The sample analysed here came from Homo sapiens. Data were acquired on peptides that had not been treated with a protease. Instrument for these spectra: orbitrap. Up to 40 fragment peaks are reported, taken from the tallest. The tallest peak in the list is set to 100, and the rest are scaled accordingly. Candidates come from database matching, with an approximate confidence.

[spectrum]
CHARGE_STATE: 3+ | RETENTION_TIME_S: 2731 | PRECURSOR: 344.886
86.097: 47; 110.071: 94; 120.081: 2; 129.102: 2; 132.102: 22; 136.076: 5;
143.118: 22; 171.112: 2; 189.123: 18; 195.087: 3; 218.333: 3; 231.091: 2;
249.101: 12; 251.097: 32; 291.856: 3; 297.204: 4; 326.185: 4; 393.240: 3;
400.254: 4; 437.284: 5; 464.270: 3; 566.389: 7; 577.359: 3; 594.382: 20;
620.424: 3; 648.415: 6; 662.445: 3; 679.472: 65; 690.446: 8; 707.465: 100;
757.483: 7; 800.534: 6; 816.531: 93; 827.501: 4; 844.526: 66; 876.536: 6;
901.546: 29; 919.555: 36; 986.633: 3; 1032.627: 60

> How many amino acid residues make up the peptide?
9 residues in total.

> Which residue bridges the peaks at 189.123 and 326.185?
The interval measures 137.062 and matches histidine (H), residue mass 137.059.

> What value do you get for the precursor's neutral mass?
Taking the proton mass 1.00728 off the m/z and then multiplying by 3 gives 1031.636 Da.

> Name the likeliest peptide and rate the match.
RPRALLHGL (99%)

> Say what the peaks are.
86.097 = immonium L/I; 110.071 = immonium H; 132.102 = y1; 171.112 = y2-H2O; 189.123 = y2; 195.087 = internal-HG; 326.185 = y3; 393.240 = b3-NH3; 464.270 = b4-NH3; 566.389 = a5; 577.359 = b5-NH3; 594.382 = b5; 679.472 = a6; 690.446 = b6-NH3; 707.465 = b6; 816.531 = a7; 827.501 = b7-NH3; 844.526 = b7; 876.536 = y8; 901.546 = b8

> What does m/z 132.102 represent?
At m/z 132.102 the ion is y1, which denotes the last residue (L), charge 1+.

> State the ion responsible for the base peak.
That peak, m/z 707.465, is b6: the first 6 residues (RPRALL), charge 1+.

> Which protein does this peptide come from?
Ubiquitin-associated protein 1-like (UBAP1L, F5GYI3), residues 170 to 178.

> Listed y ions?
y1, y2, y3 and y8.